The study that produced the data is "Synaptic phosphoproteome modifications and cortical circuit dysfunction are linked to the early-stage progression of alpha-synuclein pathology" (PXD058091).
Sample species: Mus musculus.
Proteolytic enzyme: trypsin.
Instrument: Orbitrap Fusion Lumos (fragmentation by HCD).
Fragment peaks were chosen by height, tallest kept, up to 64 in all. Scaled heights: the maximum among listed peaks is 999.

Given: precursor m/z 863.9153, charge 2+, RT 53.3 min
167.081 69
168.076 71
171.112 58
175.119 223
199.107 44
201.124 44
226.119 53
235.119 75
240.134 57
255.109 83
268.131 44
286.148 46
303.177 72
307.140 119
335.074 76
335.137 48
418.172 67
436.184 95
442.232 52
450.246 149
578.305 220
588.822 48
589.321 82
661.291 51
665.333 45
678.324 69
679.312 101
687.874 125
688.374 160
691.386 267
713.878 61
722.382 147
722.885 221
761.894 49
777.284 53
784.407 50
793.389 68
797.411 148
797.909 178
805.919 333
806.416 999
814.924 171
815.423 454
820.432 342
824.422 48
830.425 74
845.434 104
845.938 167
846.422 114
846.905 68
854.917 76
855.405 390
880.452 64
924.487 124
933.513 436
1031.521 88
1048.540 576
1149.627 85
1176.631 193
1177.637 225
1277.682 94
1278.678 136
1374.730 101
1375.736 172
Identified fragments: b2-H2O+ 168.076, int. PT-CO 171.112, y1+ 175.119, int. PT 199.107, b3-H3PO4+ 255.109, y2-NH3+ 286.148, y2+ 303.177, b3-H2O+ 335.074, int. PTKD 442.232, y3+ 450.246, y4+ 578.305, y9++ 588.822, y11++ 687.874, y11++ iso1 688.374, y5+ 691.386, y12-H3PO4++ 722.382, y12-H3PO4++ iso1 722.885, b7-NH3+ 777.284, prec-H3PO4++ 814.924, y6+ 820.432, prec-NH3++ 855.405, y7+ 933.513, y8-NH3+ 1031.521, y8+ 1048.540, y9+ 1176.631, y9+ iso1 1177.637, y10+ 1277.682, y10+ iso1 1278.678, y11+ 1374.730
Top candidate: QGS[Phospho]PTKDIEIQFQR (prob. 0.99)
Theoretical neutral mass: 1725.8087 Da; Bonds covered: 11 of 13; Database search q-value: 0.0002; Protein: Rho guanine nucleotide exchange factor TIAM2 (Tiam2, Q6ZPF3); Location: 1602-1615; Neutral mass: 1725.816 Da; Residues the ladder does not order: Q1-S3